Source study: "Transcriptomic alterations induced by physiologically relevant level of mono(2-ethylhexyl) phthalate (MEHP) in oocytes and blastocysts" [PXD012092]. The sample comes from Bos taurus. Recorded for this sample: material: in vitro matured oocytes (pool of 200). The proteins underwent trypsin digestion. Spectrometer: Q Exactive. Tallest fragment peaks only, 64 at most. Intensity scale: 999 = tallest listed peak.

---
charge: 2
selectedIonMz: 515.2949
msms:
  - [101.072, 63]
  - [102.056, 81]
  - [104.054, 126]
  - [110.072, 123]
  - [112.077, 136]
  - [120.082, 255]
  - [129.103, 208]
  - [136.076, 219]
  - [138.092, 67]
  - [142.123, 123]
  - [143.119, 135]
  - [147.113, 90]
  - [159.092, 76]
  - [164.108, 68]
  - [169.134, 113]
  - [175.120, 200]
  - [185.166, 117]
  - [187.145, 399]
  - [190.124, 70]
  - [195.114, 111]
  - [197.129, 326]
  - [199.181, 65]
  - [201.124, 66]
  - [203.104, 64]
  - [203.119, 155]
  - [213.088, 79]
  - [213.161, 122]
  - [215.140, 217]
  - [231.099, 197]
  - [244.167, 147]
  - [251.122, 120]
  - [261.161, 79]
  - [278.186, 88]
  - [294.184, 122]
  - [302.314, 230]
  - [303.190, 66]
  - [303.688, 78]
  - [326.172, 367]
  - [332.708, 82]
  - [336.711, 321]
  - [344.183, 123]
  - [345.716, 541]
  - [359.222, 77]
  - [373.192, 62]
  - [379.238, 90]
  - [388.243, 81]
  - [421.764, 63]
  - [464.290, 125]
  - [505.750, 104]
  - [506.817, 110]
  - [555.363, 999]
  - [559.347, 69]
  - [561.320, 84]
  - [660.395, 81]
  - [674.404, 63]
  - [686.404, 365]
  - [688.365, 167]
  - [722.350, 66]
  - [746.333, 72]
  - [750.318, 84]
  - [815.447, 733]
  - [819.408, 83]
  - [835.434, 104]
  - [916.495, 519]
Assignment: ITEMPGIIR
Assignment confidence: very high, 99%
Mods: none | Theoretical neutral mass: 1028.5689 Da | Mass error: +6.2 ppm | Matched intensity: 46% | Organism: Bos taurus | Measured neutral mass: 1028.575 Da
Fragment matches:
* 555.363 = y5
* 815.447 = y7
* 916.495 = y8
* 187.145 = a2
* 326.172 = b3-H2O
* 686.404 = y6
* 197.129 = b2-H2O
* 215.140 = b2
* 175.120 = y1
* 231.099 = int(TE)
* 104.054 = M immonium
* 344.183 = b3
* 278.186 = y5(2+)
* 102.056 = E immonium
* 213.088 = int(TE-H2O)
* 203.104 = int(TE-CO)